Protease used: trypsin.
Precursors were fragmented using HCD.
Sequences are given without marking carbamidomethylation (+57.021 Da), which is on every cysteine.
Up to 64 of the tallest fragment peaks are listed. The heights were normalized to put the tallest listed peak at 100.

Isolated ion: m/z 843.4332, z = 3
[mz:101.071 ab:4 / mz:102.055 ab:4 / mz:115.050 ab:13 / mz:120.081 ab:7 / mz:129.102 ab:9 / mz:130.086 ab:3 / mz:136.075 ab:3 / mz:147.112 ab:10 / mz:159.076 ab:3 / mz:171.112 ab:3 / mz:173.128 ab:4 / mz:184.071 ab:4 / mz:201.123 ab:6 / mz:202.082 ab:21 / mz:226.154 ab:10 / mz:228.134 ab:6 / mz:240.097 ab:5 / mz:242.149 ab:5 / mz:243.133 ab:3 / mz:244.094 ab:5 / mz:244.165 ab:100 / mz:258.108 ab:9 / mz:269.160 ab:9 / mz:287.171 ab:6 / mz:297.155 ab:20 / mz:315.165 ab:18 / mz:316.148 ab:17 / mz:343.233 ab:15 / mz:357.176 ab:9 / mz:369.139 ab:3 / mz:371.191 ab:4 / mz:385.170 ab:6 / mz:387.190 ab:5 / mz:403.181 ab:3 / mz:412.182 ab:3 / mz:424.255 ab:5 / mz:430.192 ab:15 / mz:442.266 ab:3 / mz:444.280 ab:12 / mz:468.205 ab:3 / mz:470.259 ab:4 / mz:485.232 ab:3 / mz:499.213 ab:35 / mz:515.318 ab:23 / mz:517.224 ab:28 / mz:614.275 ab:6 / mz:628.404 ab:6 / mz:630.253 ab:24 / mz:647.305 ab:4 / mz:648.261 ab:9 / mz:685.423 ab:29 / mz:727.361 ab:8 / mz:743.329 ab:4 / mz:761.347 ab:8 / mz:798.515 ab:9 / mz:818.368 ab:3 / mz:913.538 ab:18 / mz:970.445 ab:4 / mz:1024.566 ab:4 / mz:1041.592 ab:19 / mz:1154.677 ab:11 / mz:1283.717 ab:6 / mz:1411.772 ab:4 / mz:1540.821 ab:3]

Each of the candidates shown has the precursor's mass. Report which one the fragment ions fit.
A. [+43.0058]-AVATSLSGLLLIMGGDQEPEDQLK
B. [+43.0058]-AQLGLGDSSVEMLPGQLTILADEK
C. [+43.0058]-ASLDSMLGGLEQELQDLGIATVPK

The peptide is [+43.0058]-ASLDSMLGGLEQELQDLGIATVPK (C).

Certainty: 99%
Peak labels: 244.165 -> y2 | 499.213 -> b5-H2O | 685.423 -> y7 | 517.224 -> b5 | 630.253 -> b6-H2O | 515.318 -> y5 | 202.082 -> b2 | 297.155 -> b3-H2O | 1041.592 -> y10 | 315.165 -> b3 | 913.538 -> y9 | 316.148 -> int. SLD | 430.192 -> b4 | 343.233 -> y3 | 115.050 -> b1 | 444.280 -> y4 | 1154.677 -> y11 | 226.154 -> y2-H2O | 147.112 -> y1 | 648.261 -> b6 | 129.102 -> y1-H2O | 357.176 -> int. LQD | 258.108 -> int. EQ | 761.347 -> b7 | 1283.717 -> y12 | 628.404 -> y6 | 287.171 -> a3 | 228.134 -> int. LGG | 201.123 -> int. SL | 240.097 -> int. EQ-H2O | 242.149 -> int. LQ | 244.094 -> int. QD | 101.071 -> Q immonium | 184.071 -> b2-H2O | 1024.566 -> y10-NH3 | 470.259 -> int. LQDL | 371.191 -> int. LEQ | 1411.772 -> y13 | 173.128 -> int. SL-CO | 102.055 -> E immonium | 403.181 -> int. SLDS | 171.112 -> int. LG | 412.182 -> b4-H2O | 130.086 -> y1-NH3 | 1540.821 -> y14 | 818.368 -> b8 | 243.133 -> int. LE